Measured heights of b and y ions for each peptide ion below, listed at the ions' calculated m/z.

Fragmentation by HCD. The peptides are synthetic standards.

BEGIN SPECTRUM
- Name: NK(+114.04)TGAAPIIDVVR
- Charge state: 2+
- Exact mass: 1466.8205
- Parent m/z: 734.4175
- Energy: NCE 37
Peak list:
175.119 (0.21) (y1)
274.187 (0.05) (y2)
357.188 (0.29) (b2)
373.256 (0.37) (y3)
406.255 (0.01) (y7(2+))
458.236 (0.10) (b3)
488.283 (0.11) (y4)
586.294 (0.02) (b5)
601.367 (0.07) (y5)
657.331 (0.02) (b6)
714.451 (0.03) (y6)
811.504 (0.79) (y7)
882.541 (0.32) (y8)
953.578 (0.19) (y9)
1010.599 (0.79) (y10)
1111.647 (1.00) (y11)
END SPECTRUM

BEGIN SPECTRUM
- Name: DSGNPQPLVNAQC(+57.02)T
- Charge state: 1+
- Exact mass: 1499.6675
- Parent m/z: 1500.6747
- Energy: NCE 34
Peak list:
203.066 (0.09) (b2)
260.088 (0.02) (b3)
280.096 (0.18) (y2)
374.131 (0.54) (b4)
408.155 (0.18) (y3)
471.183 (0.25) (b5)
479.192 (0.05) (y4)
593.235 (0.12) (y5)
599.242 (0.49) (b6)
692.303 (0.08) (y6)
696.295 (0.08) (b7)
805.387 (0.01) (y7)
809.379 (0.23) (b8)
902.440 (1.00) (y8)
908.447 (0.30) (b9)
1022.490 (0.04) (b10)
1030.499 (0.01) (y9)
1093.527 (0.09) (b11)
1127.551 (0.22) (y10)
1221.586 (0.01) (b12)
END SPECTRUM

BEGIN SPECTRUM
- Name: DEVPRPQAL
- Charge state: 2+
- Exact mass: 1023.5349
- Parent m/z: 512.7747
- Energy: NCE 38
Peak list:
132.102 (0.06) (y1)
203.139 (0.03) (y2)
245.077 (0.60) (b2)
341.206 (0.01) (y6(2+))
428.250 (0.10) (y4)
584.352 (0.05) (y5)
681.404 (1.00) (y6)
780.473 (0.14) (y7)
822.410 (0.02) (b7)
END SPECTRUM

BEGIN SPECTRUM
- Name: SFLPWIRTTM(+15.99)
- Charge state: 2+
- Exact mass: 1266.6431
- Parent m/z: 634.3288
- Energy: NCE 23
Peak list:
166.053 (0.02) (y1)
235.108 (0.36) (b2)
267.101 (0.02) (y2)
348.192 (0.23) (b3)
445.245 (0.01) (b4)
460.737 (1.00) (y7(2+))
517.279 (0.28) (y8(2+))
524.250 (0.06) (y4)
631.324 (0.01) (b5)
637.334 (0.05) (y5)
744.408 (0.02) (b6)
823.413 (0.05) (y6)
920.466 (0.84) (y7)
1001.557 (0.01) (b8)
1033.550 (0.06) (y8)
1102.604 (0.03) (b9)
END SPECTRUM

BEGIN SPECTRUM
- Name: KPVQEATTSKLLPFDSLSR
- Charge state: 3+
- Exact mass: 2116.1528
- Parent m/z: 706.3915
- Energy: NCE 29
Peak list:
226.155 (0.02) (b2)
325.223 (0.02) (b3)
411.211 (0.17) (y7(2+))
462.267 (0.08) (y4)
467.753 (0.06) (y8(2+))
535.796 (0.07) (b10(2+))
577.294 (0.02) (y5)
582.325 (0.02) (b5)
592.338 (0.27) (b11(2+))
648.880 (0.41) (b12(2+))
653.362 (0.02) (b6)
682.383 (0.02) (y12(2+))
724.362 (0.05) (y6)
754.409 (0.02) (b7)
821.415 (1.00) (y7)
828.454 (0.02) (b15(2+))
855.457 (0.06) (b8)
896.976 (0.02) (y16(2+))
934.499 (0.20) (y8)
942.489 (0.14) (b9)
946.510 (0.06) (y17(2+))
995.036 (0.08) (y18(2+))
1047.583 (0.07) (y9)
1070.584 (0.04) (b10)
1183.668 (0.01) (b11)
1296.752 (0.02) (b12)
END SPECTRUM

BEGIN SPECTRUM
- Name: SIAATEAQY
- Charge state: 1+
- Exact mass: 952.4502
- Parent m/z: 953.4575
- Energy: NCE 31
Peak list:
182.081 (0.04) (y1)
201.123 (0.42) (b2)
272.160 (1.00) (b3)
310.140 (0.26) (y2)
343.198 (0.42) (b4)
381.177 (0.12) (y3)
444.245 (0.10) (b5)
573.288 (0.15) (b6)
611.267 (0.03) (y5)
644.325 (0.10) (b7)
682.304 (0.01) (y6)
753.341 (0.01) (y7)
772.384 (0.03) (b8)
END SPECTRUM

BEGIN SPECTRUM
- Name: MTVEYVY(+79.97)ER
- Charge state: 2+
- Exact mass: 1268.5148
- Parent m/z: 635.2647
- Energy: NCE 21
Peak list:
175.119 (0.06) (y1)
233.095 (0.45) (b2)
304.162 (0.05) (y2)
332.164 (0.11) (b3)
405.165 (0.02) (y5(2+))
461.206 (0.42) (b4)
469.686 (0.02) (y6(2+))
519.221 (0.51) (y7(2+))
547.191 (0.44) (y3)
569.744 (0.18) (y8(2+))
624.270 (0.16) (b5)
646.260 (0.59) (y4)
723.338 (0.09) (b6)
809.323 (1.00) (y5)
938.366 (0.73) (y6)
966.368 (0.01) (b7)
1037.434 (0.64) (y7)
1095.410 (0.01) (b8)
1138.482 (0.16) (y8)
END SPECTRUM

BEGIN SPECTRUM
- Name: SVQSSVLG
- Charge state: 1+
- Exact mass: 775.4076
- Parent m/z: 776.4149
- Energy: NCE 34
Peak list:
187.108 (0.52) (b2)
189.123 (0.13) (y2)
288.192 (0.02) (y3)
315.166 (1.00) (b3)
402.198 (0.41) (b4)
489.230 (0.12) (b5)
588.299 (0.07) (b6)
590.314 (0.03) (y6)
701.383 (0.02) (b7)
END SPECTRUM

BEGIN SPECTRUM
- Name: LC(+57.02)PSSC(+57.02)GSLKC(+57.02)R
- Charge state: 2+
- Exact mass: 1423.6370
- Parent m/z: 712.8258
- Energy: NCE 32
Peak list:
175.119 (0.05) (y1)
274.122 (0.22) (b2)
335.150 (0.04) (y2)
440.710 (0.04) (y7(2+))
484.226 (0.07) (y8(2+))
527.742 (0.10) (y9(2+))
576.268 (0.93) (y10(2+))
656.284 (0.15) (y11(2+))
720.382 (0.09) (y6)
880.413 (0.09) (y7)
967.445 (0.16) (y8)
1054.477 (0.13) (y9)
1151.530 (1.00) (y10)
END SPECTRUM

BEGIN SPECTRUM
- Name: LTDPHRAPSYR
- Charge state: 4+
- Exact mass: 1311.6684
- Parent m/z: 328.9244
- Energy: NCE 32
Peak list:
175.119 (0.16) (y1)
215.139 (0.01) (b2)
261.637 (0.03) (y4(2+))
296.160 (0.10) (y7(3+))
328.510 (0.24) (y8(3+))
330.166 (0.01) (b3)
338.182 (0.04) (y2)
375.206 (0.19) (y6(2+))
425.214 (0.07) (y3)
427.219 (0.02) (b4)
443.736 (1.00) (y7(2+))
444.738 (0.10) (b8(2+))
492.262 (0.65) (y8(2+))
522.267 (0.15) (y4)
549.776 (0.01) (y9(2+))
593.304 (0.21) (y5)
END SPECTRUM

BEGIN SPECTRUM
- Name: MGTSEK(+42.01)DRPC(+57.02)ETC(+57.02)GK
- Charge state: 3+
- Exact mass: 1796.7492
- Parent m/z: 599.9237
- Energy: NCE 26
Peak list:
189.069 (0.08) (b2)
204.134 (0.01) (y2)
290.117 (0.05) (b3)
364.165 (0.01) (y3)
426.173 (0.01) (y7(2+))
465.213 (0.02) (y4)
504.223 (0.03) (y8(2+))
561.737 (0.08) (y9(2+))
594.255 (0.33) (y5)
646.790 (0.15) (y10(2+))
711.311 (0.21) (y11(2+))
754.827 (0.47) (y12(2+))
805.351 (0.33) (y13(2+))
833.862 (1.00) (y14(2+))
851.339 (0.03) (y7)
1007.440 (0.02) (y8)
END SPECTRUM

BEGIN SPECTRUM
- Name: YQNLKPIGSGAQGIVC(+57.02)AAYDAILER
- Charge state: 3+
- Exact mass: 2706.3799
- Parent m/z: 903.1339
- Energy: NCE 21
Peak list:
175.119 (0.09) (y1)
292.129 (0.11) (b2)
304.162 (0.14) (y2)
406.172 (0.05) (b3)
417.246 (0.33) (y3)
519.256 (0.14) (b4)
530.330 (0.11) (y4)
565.304 (0.05) (b11(2+))
591.285 (0.22) (y10(2+))
601.367 (0.16) (y5)
629.333 (0.22) (b12(2+))
640.819 (0.31) (y11(2+))
647.351 (0.13) (b5)
657.844 (0.58) (b13(2+))
697.361 (0.06) (y12(2+))
714.386 (0.65) (b14(2+))
716.394 (0.35) (y6)
725.872 (0.05) (y13(2+))
763.920 (0.53) (b15(2+))
789.901 (0.09) (y14(2+))
825.419 (0.03) (y15(2+))
843.935 (0.24) (b16(2+))
857.488 (0.11) (b7)
879.457 (0.99) (y7)
914.509 (0.02) (b8)
914.972 (0.34) (b18(2+))
925.957 (0.07) (y18(2+))
950.494 (0.63) (y8)
982.499 (0.02) (y19(2+))
996.504 (0.12) (b19(2+))
1001.541 (0.04) (b9)
1021.531 (0.51) (y9)
1031.025 (0.15) (y20(2+))
1054.017 (0.09) (b20(2+))
1058.563 (0.02) (b10)
1089.536 (0.12) (b21(2+))
1095.073 (0.06) (y21(2+))
1129.600 (0.11) (b11)
1146.078 (0.10) (b22(2+))
1151.615 (0.02) (y22(2+))
1181.562 (1.00) (y10)
1202.620 (0.04) (b23(2+))
1208.636 (0.09) (y23(2+))
1257.659 (0.09) (b12)
1267.141 (0.04) (b24(2+))
1280.630 (0.73) (y11)
1314.680 (0.06) (b13)
1393.714 (0.04) (y12)
1427.764 (0.14) (b14)
1450.736 (0.12) (y13)
1526.833 (0.11) (b15)
END SPECTRUM

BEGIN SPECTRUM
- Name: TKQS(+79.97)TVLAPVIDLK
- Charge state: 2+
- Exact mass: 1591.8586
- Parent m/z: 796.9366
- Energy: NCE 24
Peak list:
147.113 (0.11) (y1)
230.150 (0.27) (b2)
260.197 (0.47) (y2)
358.208 (0.19) (b3)
375.224 (0.23) (y3)
488.308 (0.11) (y4)
525.207 (0.06) (b4)
626.255 (0.05) (b5)
667.342 (0.07) (b12(2+))
682.365 (0.26) (y12(2+))
684.429 (1.00) (y6)
725.323 (0.16) (b6)
746.413 (0.05) (y13(2+))
755.466 (0.57) (y7)
838.407 (0.31) (b7)
868.550 (0.52) (y8)
909.444 (0.69) (b8)
967.619 (0.26) (y9)
1068.666 (0.12) (y10)
1105.565 (0.11) (b10)
1218.649 (0.10) (b11)
1235.665 (0.20) (y11)
1333.676 (0.27) (b12)
1363.723 (0.06) (y12)
1446.760 (0.04) (b13)
END SPECTRUM

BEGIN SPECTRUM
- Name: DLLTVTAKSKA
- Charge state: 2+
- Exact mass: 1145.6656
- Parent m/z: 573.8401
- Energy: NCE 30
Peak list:
218.150 (0.04) (y2)
229.118 (1.00) (b2)
305.182 (0.09) (y3)
342.202 (0.32) (b3)
352.719 (0.05) (y7(2+))
403.243 (0.13) (y8(2+))
433.277 (0.10) (y4)
443.250 (0.19) (b4)
459.785 (0.46) (y9(2+))
504.314 (0.15) (y5)
529.316 (0.03) (b10(2+))
542.318 (0.03) (b5)
605.362 (0.58) (y6)
643.366 (0.02) (b6)
704.430 (0.46) (y7)
805.478 (0.87) (y8)
918.562 (0.29) (y9)
929.530 (0.03) (b9)
END SPECTRUM